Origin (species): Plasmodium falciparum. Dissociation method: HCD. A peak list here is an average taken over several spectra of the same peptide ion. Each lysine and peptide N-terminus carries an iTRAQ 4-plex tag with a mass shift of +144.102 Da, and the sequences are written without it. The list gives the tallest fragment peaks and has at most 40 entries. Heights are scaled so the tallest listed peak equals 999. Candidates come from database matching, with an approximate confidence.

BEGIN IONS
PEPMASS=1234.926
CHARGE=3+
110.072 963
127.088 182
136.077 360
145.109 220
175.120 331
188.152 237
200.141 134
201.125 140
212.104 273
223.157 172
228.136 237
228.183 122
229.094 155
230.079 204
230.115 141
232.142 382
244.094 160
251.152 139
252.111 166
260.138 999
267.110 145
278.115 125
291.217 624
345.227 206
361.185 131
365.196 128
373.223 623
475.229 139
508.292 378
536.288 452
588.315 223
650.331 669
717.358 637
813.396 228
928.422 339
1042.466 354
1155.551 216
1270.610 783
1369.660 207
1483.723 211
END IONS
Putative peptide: DLYNYDNLVDITQEEHINVPNINDEINEGR
Reliability: 99%
PTMs: only the fixed ones; Chemical formula: C156[13C]3H244N43[15N]O58; Monoisotopic mass: 3701.7567 Da; Intensity explained: 87%
Fragment assignments: imm. H at 110.072; imm. Y at 136.077; cleaved tag at 145.109; y1 at 175.120; internal NL-CO at 200.141; internal PN at 212.104; internal HI-CO at 223.157; internal NL at 228.136; internal DN at 230.079; internal TQ at 230.115; y2 at 232.142; internal NE at 244.094; internal HI at 251.152; b1 at 260.138; internal EH at 267.110; internal YN at 278.115; a2 at 345.227; y3 at 361.185; internal HIN at 365.196; b2 at 373.223; y4 at 475.229; a3 at 508.292; b3 at 536.288; y5 at 588.315; b4 at 650.331; y6 at 717.358; b5 at 813.396; b6 at 928.422; b7 at 1042.466; b8 at 1155.551; y11 at 1270.610; b10 at 1369.660; y13 at 1483.723